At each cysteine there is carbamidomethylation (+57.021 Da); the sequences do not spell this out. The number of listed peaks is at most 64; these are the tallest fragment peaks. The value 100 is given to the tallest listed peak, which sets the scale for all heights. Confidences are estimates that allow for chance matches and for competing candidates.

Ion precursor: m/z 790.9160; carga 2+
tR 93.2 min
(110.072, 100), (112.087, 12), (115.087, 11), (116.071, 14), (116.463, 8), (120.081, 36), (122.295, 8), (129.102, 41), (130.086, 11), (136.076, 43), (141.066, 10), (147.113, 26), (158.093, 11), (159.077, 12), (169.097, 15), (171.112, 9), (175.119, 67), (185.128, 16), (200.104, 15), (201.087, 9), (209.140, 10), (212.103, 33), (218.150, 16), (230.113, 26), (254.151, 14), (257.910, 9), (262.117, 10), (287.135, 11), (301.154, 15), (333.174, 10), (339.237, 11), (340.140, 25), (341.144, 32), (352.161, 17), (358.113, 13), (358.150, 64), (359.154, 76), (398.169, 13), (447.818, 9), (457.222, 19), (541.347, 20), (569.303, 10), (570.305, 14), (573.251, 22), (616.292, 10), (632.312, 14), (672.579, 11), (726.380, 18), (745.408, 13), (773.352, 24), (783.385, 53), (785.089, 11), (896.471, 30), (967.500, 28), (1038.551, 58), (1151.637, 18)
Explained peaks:
  110.07 imm H
  359.15 int SAAE
  175.12 y1
  1038.55 y12
  783.39 y9
  212.10 b3-18
  896.47 y10
  967.50 y11
  230.11 b3
  1151.64 y13
  200.10 int AAG
  301.15 b4
  112.09 imm R-17
  159.08 b2
  158.09 y1-17
  287.14 int GSAA
  141.07 b2-18
Best hit: ASAAELAALGSAAGHAGR
Confidence: secure
Mass error: +6.8 ppm | Explained intensity: 45% | Bonds covered: 9 of 17 | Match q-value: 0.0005 | Protein match: Uncharacterized protein (CHLRE_03g161550v5, A8IFZ1) | Location: 690-707 | Species: Chlamydomonas reinhardtii | Precursor neutral mass: 1579.817 Da | Stretches of unproven order: A1-S2, G10-G17

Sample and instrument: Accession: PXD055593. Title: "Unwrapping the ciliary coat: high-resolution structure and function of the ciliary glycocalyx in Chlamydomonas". The sample comes from Chlamydomonas reinhardtii. Sample conditions: strain: M32; genotype: wild type; material: isolated cilia. The peptides come from proteins digested with trypsin. The peptide ions were fragmented by HCD; the mass spectrometer was Q Exactive HF.